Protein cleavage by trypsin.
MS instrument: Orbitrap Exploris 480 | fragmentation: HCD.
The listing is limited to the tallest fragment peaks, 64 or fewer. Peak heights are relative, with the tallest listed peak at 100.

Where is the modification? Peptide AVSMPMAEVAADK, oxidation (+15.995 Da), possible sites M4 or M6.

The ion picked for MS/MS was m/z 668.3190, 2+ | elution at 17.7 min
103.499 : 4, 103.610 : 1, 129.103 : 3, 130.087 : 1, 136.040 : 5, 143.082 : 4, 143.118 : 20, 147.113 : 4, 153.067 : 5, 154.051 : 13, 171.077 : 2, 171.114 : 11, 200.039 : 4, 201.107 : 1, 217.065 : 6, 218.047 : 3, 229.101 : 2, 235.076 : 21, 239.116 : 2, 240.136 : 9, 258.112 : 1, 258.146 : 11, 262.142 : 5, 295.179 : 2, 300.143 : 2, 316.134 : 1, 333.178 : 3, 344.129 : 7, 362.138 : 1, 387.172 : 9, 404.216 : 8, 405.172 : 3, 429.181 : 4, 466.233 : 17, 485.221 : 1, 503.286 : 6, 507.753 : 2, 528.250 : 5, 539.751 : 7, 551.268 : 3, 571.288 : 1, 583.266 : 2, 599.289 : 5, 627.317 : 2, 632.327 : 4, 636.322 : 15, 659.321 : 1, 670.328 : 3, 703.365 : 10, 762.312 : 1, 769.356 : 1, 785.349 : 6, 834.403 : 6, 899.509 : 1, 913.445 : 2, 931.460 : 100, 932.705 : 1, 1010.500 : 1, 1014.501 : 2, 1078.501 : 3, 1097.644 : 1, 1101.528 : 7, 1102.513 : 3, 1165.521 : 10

The location is M4: AVSM[+15.9949]PMAEVAADK. When tested against y9(2+) at 466.233, y8 at 834.403 and y9 at 931.460, the placement at M4 holds and the placement at M6 does not.

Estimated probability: 0.99
Ions assigned:
y9	931.460
SM[+15.9949] internal	235.076
a2	143.118
y9(2+)	466.233
prec-CH4SO(2+)	636.322
b2	171.114
b3	258.146
y11	1165.521
y7	703.365
b3-H2O	240.136
b4-H2O	387.172
y4	404.216
y11-CH4SO	1101.528
y10(2+)	539.751
SM[+15.9949]-H2O internal	217.065
y8	834.403
y5	503.286
PMAEVA internal	599.289
PMAEV internal	528.250
y2	262.142
PMAE internal	429.181
y6	632.327
y1	147.113
AA internal	143.082
y1-H2O	129.103
y3	333.178
y10	1078.501
y11-CH4SO(2+)	551.268
y10-CH4SO(2+)	507.753
y11(2+)	583.266
y10-CH4SO	1014.501
PM internal	229.101
y9-H2O	913.445
y1-NH3	130.087
PM-CO internal	201.107
b8-CH4SO	769.356
prec-H2O(2+)	659.321
AAD internal	258.112
b11-CH4SO	1010.500